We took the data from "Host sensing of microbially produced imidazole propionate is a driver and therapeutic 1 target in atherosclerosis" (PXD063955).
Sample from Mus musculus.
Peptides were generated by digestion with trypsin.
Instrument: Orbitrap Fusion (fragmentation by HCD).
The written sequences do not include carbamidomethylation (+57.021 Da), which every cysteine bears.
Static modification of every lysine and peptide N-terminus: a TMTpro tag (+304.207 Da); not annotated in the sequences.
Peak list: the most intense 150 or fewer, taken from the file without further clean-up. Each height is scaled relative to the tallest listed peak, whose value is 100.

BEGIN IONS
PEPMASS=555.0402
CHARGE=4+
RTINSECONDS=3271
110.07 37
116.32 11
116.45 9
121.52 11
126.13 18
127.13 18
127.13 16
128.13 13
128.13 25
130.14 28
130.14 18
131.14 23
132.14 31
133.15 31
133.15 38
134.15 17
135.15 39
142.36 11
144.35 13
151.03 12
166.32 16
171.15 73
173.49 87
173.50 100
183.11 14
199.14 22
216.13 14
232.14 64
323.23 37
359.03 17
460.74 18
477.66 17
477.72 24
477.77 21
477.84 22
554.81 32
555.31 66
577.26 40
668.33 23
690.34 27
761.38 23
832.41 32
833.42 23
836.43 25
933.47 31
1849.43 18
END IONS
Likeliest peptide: VVQVSAGDSHTAALTEDGR [probable, 90%]
Mods: only the fixed ones | Elemental formula: C86[13C]7H154N26[15N]2O34 | Monoisotopic mass: 2216.1358 Da | Matched intensity: 45% | Bonds covered: 6 of 18 | Measured neutral mass: 2216.132 Da
Annotation: 232.14 y2; 577.26 y5; 690.34 y6; 761.38 y7; 832.41 y8; 933.47 y9; 110.07 imm H; 126.13 reporter; 127.13 reporter; 127.13 reporter; 128.13 reporter; 128.13 reporter; 130.14 reporter; 130.14 reporter; 131.14 reporter; 132.14 reporter; 133.15 reporter; 133.15 reporter; 134.15 reporter; 135.15 reporter; 833.42 y8 M+1